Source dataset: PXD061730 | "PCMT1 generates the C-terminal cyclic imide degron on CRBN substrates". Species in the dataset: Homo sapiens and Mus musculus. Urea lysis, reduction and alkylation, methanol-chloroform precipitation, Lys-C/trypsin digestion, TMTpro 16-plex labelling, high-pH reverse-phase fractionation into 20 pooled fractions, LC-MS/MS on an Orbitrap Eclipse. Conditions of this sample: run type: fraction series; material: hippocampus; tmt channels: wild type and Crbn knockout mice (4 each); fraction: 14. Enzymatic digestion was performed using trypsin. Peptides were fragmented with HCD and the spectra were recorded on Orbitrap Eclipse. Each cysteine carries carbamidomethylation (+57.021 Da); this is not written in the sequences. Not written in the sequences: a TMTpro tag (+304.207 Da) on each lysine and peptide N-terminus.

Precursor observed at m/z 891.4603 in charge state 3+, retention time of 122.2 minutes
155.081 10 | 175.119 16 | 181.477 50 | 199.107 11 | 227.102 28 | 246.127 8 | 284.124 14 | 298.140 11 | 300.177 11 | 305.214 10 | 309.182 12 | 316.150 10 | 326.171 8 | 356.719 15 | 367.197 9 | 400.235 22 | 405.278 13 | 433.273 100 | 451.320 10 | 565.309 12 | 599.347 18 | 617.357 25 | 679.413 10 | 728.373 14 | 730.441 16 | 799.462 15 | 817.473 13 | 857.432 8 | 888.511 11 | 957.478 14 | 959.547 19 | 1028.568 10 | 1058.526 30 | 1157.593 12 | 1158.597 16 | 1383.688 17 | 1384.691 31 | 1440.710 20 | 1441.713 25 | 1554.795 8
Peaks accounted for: 175.119 (y1), 565.309 (y5), 728.373 (y6), 957.478 (y8), 1058.526 (y9), 1157.593 (y10), 1383.688 (y12), 1440.710 (y13), 433.273 (b1), 617.357 (b3), 730.441 (b4), 817.473 (b5), 888.511 (b6), 959.547 (b7), 599.347 (b3-H2O), 799.462 (b5-H2O), 405.278 (a1), 155.081 (GP internal), 199.107 (PE-CO internal), 227.102 (PE internal), 284.124 (GPE internal), 326.171 (PEV internal), 305.214 (whole tag), 1158.597 (y10 M+1), 1441.713 (y13 M+1)
Ranked matches:
1) QPSLSAACLGPEVTTQYGGLYR - secure
Formula: C111[13C]7H187N29[15N]2O37S; Theoretical neutral mass: 2671.3600 Da; Error: -0.4 ppm; Matched intensity: 69%; Backbone bonds with an ion: 14 of 21; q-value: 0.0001; Taxon: Mus musculus; Observed mass: 2671.359 Da; Order not fixed by the main ion series: P2-S3, C8-L9, P11-E12, T15-Q16, G18-Y21